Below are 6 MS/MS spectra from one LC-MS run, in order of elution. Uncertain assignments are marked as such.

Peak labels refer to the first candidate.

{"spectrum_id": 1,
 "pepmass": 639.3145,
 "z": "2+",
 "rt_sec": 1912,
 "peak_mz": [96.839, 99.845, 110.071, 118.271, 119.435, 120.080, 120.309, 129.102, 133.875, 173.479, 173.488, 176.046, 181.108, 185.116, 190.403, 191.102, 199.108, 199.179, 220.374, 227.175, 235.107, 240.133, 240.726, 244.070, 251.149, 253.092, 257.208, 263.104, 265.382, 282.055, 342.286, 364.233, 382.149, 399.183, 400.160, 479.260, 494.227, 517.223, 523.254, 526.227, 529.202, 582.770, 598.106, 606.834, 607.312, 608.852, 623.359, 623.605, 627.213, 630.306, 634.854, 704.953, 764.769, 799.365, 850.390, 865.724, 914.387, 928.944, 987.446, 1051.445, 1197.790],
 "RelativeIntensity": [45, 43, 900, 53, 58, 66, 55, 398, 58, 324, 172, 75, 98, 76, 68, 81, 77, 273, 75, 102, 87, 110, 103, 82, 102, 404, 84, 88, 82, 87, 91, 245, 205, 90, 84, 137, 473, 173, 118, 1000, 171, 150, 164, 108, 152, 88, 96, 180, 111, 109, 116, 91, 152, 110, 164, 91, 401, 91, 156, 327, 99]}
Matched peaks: y2 191.102 | y5 523.254 | y7 799.365 | y8 914.387 | y9 1051.445 | y9²⁺ 526.227 | y10²⁺ 582.770 | b2 227.175 | b3 364.233 | b4 479.260 | y8-CH4SO 850.390 | y9-CH4SO 987.446 | y9-CH4SO²⁺ 494.227 | y9-H2O²⁺ 517.223 | a2 199.179 | precursor-CH4SO²⁺ 607.312 | precursor-H2O²⁺ 630.306 | int DF-CO 235.107 | int IH 251.149 | int HD 253.092 | int DF 263.104 | int HDF 400.160 | int HDFE 529.202 | imm H 110.071 | imm F 120.080
Top candidate: IIHDFEKGM[+15.9949]TA (near certain)
Modified residues: oxidation on M9; Calculated mass: 1276.6122 Da; Organism: Homo sapiens; Precursor neutral mass: 1276.614 Da

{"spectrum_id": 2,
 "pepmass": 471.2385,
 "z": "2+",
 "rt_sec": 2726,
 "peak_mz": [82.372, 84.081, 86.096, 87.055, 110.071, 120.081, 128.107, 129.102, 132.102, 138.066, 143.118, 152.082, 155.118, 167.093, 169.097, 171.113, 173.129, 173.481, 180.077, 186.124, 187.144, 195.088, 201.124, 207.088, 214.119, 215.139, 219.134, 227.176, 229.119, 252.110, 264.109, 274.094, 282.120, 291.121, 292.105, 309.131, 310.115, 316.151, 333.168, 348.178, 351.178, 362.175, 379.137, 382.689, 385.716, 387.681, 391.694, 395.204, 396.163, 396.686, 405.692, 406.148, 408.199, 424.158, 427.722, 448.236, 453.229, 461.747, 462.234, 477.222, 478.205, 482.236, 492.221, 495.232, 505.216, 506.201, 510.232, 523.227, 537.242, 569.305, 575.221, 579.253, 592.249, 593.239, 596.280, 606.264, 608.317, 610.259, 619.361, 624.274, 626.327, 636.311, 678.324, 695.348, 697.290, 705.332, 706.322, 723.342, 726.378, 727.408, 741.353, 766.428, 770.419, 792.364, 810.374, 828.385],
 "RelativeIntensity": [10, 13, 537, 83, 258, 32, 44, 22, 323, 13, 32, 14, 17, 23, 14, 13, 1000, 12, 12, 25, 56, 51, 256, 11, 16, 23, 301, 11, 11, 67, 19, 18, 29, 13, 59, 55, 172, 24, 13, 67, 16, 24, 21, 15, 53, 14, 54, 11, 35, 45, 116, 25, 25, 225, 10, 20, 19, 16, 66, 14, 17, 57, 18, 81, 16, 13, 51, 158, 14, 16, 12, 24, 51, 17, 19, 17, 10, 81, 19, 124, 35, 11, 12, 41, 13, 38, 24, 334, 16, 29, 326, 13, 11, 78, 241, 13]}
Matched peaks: y1 132.102 | y2 219.134 | y5 569.305 | y6 626.327 | y7 741.353 | y8²⁺ 427.722 | b2 201.124 | b3 316.151 | b5 510.232 | b6 624.274 | b7 723.342 | b7²⁺ 362.175 | b8 810.374 | b8²⁺ 405.692 | y6-H2O 608.317 | b5-H2O 492.221 | b6-H2O 606.264 | b7-H2O 705.332 | b7-NH3 706.322 | b8-H2O 792.364 | b8-H2O²⁺ 396.686 | a2 173.129 | a5 482.236 | a6 596.280 | a7 695.348 | precursor-H2O²⁺ 462.234 | int GH-CO 167.093 | int NV-CO 186.124 | int GH 195.088 | int NV 214.119 | int LD 229.119 | int HN 252.110 | int GHN 309.131 | int DGH 310.115 | int HNV 351.178 | int GHNV 408.199 | int DGHN 424.158 | imm L/I 86.096 | imm N 87.055 | imm H 110.071
Top candidate: SLDGHNVSL (near certain)
Modified residues: none; Calculated mass: 940.4614 Da; Organism: Homo sapiens; Precursor neutral mass: 940.462 Da

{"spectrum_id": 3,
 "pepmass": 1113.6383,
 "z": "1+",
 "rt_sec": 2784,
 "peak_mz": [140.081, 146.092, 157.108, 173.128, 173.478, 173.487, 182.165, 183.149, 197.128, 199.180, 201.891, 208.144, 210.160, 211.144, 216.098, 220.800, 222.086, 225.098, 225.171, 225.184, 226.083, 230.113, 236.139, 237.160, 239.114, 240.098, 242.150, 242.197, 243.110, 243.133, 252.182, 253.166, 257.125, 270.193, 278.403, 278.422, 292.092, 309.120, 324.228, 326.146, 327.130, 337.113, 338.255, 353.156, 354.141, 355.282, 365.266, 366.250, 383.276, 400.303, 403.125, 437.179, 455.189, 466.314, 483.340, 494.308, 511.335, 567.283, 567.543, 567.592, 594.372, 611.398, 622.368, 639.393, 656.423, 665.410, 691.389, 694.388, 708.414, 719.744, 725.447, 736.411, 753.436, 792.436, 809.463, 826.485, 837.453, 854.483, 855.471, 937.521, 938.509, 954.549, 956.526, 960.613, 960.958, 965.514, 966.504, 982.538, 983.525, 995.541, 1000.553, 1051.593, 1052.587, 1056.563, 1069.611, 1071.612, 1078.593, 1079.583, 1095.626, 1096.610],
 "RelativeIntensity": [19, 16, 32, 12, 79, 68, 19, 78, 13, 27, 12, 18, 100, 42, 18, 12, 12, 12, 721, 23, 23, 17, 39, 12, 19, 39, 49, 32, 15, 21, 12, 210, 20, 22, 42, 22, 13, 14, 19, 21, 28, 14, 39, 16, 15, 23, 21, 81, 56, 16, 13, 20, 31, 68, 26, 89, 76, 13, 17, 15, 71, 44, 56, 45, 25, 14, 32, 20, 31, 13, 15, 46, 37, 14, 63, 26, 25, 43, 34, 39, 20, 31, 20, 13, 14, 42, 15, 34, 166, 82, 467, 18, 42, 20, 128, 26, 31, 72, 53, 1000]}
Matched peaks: -
Top candidate: no confident match
Precursor neutral mass: 1112.631 Da

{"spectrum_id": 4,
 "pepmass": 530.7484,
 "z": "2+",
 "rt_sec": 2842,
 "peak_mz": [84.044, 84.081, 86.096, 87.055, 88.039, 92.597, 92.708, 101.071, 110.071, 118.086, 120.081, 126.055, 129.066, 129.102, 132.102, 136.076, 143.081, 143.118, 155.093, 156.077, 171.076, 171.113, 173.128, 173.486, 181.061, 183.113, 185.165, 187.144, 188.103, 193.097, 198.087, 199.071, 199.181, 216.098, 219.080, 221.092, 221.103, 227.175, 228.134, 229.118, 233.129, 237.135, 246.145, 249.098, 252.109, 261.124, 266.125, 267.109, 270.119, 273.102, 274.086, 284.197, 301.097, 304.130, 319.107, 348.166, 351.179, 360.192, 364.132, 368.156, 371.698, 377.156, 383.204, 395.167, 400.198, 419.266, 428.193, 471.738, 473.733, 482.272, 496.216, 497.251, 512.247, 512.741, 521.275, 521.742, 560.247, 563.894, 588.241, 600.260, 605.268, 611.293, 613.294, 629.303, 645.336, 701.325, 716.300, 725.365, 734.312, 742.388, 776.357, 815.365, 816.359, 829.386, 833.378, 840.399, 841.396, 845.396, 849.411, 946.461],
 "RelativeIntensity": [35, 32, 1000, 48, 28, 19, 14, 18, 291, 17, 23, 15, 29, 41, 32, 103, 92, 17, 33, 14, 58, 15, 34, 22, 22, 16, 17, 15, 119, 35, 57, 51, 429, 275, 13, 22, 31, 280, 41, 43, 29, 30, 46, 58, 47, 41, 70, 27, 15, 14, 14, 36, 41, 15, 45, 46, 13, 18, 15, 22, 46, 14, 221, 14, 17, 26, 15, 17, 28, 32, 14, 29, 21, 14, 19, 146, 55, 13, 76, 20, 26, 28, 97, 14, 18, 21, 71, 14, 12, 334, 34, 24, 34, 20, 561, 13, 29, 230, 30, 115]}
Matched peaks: y1 132.102 | y2 246.145 | y3 383.204 | y4 482.272 | y5 645.336 | y6 742.388 | y6²⁺ 371.698 | y7 845.396 | b2 216.098 | b3 319.107 | y2-H2O 228.134 | y2-NH3 229.118 | y4-NH3²⁺ 233.129 | y6-NH3 725.365 | b2-H2O 198.087 | b2-NH3 199.071 | b3-H2O 301.097 | a1 87.055 | a2 188.103 | precursor-H2O²⁺ 521.742 | int VH 237.135 | int HN 252.109 | int PY 261.124 | int VHN 351.179 | int PYV 360.192 | int CPY 364.132 | int YVH 400.198 | int PYVH 497.251 | int PYVHN 611.293 | imm L/I 86.096 | imm H 110.071 | imm Y 136.076
Top candidate: NTCPYVHNI (near certain)
Modified residues: none; Calculated mass: 1059.4808 Da; Organism: Homo sapiens; Precursor neutral mass: 1059.482 Da
Likely also present: ILGYTEHQV (2+), giving y1 118.086 | b2 227.175 | b3 284.197 | y4 512.247 | y5 613.294 | y6 776.357 | y7 833.378 | y8 946.461

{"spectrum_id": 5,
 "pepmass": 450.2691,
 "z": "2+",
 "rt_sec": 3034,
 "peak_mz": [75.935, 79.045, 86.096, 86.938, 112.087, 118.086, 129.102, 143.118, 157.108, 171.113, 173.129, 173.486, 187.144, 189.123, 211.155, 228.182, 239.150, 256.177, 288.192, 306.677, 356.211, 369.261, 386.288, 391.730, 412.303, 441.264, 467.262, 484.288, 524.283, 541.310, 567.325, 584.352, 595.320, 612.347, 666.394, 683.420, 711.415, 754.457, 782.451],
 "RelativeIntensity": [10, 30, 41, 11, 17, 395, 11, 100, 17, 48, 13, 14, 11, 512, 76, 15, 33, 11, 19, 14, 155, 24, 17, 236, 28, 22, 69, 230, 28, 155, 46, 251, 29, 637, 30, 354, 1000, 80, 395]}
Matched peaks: y1 118.086 | y2 189.123 | y3 288.192 | b2 256.177 | b3 369.261 | b4 484.288 | b5 541.310 | b6 612.347 | b6²⁺ 306.677 | b7 711.415 | b7²⁺ 356.211 | b8 782.451 | b8²⁺ 391.730 | y2-H2O 171.113 | b2-NH3 239.150 | b4-NH3 467.262 | b5-NH3 524.283 | b6-NH3 595.320 | a2 228.182 | a6 584.352 | a7 683.420 | a8 754.457 | precursor-H2O²⁺ 441.264 | imm L/I 86.096 | imm R-NH3 112.087
Top candidate: RVLDGAVAV (near certain)
Modified residues: none; Calculated mass: 898.5236 Da; Organism: Homo sapiens; Precursor neutral mass: 898.524 Da

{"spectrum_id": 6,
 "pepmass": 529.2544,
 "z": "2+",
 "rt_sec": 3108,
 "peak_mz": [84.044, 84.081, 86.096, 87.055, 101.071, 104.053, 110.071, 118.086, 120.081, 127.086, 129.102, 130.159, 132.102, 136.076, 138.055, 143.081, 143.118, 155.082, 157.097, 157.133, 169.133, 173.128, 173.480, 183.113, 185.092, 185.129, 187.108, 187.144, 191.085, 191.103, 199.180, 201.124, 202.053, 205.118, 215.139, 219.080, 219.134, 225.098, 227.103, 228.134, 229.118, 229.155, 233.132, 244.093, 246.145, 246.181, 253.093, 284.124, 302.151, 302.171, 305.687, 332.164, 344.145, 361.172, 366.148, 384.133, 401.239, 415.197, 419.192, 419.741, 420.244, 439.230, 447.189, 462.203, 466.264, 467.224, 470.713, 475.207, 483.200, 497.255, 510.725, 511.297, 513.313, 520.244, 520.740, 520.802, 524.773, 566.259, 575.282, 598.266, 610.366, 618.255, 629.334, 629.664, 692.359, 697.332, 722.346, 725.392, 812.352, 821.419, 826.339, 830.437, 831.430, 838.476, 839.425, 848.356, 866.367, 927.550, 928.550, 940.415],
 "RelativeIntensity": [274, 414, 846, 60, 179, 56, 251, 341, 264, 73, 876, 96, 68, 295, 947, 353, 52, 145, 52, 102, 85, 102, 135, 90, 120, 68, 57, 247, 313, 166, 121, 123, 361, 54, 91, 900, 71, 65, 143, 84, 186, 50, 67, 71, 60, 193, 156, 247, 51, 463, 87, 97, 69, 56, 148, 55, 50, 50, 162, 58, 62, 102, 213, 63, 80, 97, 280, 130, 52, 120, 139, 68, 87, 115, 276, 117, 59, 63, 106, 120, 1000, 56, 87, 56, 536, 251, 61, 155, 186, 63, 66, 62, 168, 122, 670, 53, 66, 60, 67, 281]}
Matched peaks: y1 118.086 | y2 246.145 | y3 361.172 | b2 215.139 | b4 467.224 | b5 598.266 | b6 697.332 | b8 940.415 | b8²⁺ 470.713 | y2-H2O 228.134 | y2-NH3 229.118 | y3-NH3 344.145 | y7-NH3 826.339 | b8-NH3²⁺ 462.203 | a2 187.144 | a3 302.171 | a4 439.230 | precursor-H2O²⁺ 520.244 | precursor-NH3²⁺ 520.740 | int DHM 384.133 | int DHMV 483.200 | imm Q-NH3 84.044 | imm L/I 86.096 | imm Q 101.071 | imm M 104.053 | imm H 110.071
Top candidate: TLDHMVDQV (near certain)
Modified residues: none; Calculated mass: 1056.4910 Da; Organism: Homo sapiens; Precursor neutral mass: 1056.494 Da
Likely also present: SMIDPPRAAV (2+), giving b2 219.080 | b3 332.164 | b4 447.189 | y5 513.313 | y6 610.366 | y7 725.392 | y8 838.476

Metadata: This sample is of Homo sapiens origin. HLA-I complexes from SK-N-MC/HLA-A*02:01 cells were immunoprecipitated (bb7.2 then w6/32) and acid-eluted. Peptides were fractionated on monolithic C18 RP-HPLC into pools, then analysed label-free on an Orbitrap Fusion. The peptides went into the measurement without being digested by a protease. How were the spectra acquired? On Orbitrap Fusion, using HCD.